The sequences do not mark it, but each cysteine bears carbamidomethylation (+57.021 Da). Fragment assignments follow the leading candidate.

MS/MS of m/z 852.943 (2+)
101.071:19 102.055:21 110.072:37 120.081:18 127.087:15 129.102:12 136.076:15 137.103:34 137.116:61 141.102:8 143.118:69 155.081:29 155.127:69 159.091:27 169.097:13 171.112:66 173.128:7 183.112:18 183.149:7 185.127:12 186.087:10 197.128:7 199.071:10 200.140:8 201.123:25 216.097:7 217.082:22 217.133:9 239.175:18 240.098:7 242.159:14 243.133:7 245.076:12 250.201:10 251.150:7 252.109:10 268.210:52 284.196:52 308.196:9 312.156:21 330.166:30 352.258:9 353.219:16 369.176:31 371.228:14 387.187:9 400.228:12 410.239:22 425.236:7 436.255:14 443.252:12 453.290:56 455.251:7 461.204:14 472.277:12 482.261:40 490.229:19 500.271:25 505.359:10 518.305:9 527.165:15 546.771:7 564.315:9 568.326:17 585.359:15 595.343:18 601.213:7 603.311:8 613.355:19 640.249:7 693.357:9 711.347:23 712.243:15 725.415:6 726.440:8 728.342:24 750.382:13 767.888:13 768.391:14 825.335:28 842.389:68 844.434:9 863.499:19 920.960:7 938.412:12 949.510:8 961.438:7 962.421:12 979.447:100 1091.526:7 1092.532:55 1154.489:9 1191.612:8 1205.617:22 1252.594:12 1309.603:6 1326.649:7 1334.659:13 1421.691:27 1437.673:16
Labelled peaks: y1 +K[Label:13C(6)15N(2)] = 155.127 | y2 +L = 268.210 | y4 +GQ = 453.290 | y6 +CD = 728.342 | y7 +N = 842.389 | y8 +H = 979.447 | y8 2+ = 490.229 | y9 +L = 1092.532 | y9 2+ = 546.771 | y10 +L = 1205.617 | y10 2+ = 603.311 | y11 +E = 1334.659 | y12 +S = 1421.691 | y12 2+ = 711.347 | y13 2+ +L = 767.888 | b2 +GL = 171.112 | b3 +L = 284.196 | b4 +S = 371.228 | b5 +E = 500.271 | b6 +L = 613.355 | b7 +L = 726.440 | b8 +H = 863.499 | b11 +NCD = 1252.594 | b13 +GQ = 1437.673 | y1-H2O = 137.116 | y2-H2O = 250.201 | y8-H2O = 961.438 | y8-NH3 = 962.421 | b4-H2O = 353.219 | b5-H2O = 482.261 | b6-H2O = 595.343 | a2 = 143.118 | a5 = 472.277 | a6 = 585.359 | parent-NH3 2+ = 844.434 | internal LS-CO = 173.128 | internal LS-H2O = 183.112 | internal GQ = 186.087 | internal SE-H2O = 199.071 | internal LS = 201.123 | internal SE = 217.082 | internal EL = 243.133 | internal LH = 251.150 | internal HN = 252.109 | internal LSE-H2O = 312.156 | internal LSE = 330.166 | internal LLSE = 443.252 | internal HNCD = 527.165 | imm. Q = 101.071 | imm. E = 102.055 | imm. H = 110.072 | y13 2+ 13C = 768.391
Peptide call: GLLSELLHNCDGQLK[Label:13C(6)15N(2)]
Estimated confidence: 0.99
Modified residues: a heavy SILAC label on K15 | Calculated monoisotopic mass: 1703.8756 Da | Matched intensity: 69% | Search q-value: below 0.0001 | From protein: Replication factor C subunit 3 (RFC3, P40938) | Organism: Homo sapiens | Neutral mass: 1703.871 Da

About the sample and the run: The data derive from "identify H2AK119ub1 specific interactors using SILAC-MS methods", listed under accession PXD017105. Species: Homo sapiens. SILAC-labelled 293T nuclear extract; pull-down with biotinylated H2A or H2AK119ub1 mononucleosomes on streptavidin beads; light and heavy eluates combined, in-gel digested; nano-LC-MS/MS on Easy nLC 1000 with Q Exactive. Sample details: strain: HEK293T; material: nuclear extract pull-down; extract: mononucleosome pull-down, in-gel digest; bait: H2AK119ub1 mononucleosome and unmodified H2A mononucleosome mixed. Proteins were cut into peptides with trypsin. Mass spectrometer Q Exactive, fragmentation HCD.